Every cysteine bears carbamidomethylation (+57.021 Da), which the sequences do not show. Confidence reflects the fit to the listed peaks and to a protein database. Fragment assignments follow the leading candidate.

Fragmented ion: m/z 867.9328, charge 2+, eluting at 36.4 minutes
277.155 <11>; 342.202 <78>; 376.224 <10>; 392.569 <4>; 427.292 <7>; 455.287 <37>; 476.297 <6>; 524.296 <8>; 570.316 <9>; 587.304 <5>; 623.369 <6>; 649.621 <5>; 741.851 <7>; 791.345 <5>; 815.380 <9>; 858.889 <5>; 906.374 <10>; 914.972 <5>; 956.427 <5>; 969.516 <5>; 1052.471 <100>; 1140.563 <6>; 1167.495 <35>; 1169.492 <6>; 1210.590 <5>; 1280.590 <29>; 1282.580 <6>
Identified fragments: 1052.47 -> y9+ | 1167.50 -> y10+ | 1280.59 -> y11+ | 342.20 -> b3+ | 455.29 -> b4+ | 427.29 -> a4+
Proposed sequence: IDLLLDPGSFCELDK, probability 90%
Elemental formula: C77H123N17O26S
Calculated monoisotopic mass: 1733.8546 Da
Share of listed intensity explained: 67%
Bond coverage: 4 of 14
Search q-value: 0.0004
Protein's organism: Myxococcus xanthus
Precursor neutral mass: 1733.851 Da
Order not fixed by the main ion series: I1-L3, P7-K15

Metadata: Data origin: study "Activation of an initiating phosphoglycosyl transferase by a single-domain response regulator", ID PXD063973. The sample material stems from Myxococcus xanthus DK 1622. Recorded for this sample: strain: DK1622 background; material: cells. The sample was digested using trypsin. Instrument = Orbitrap Exploris 480; fragmentation = HCD.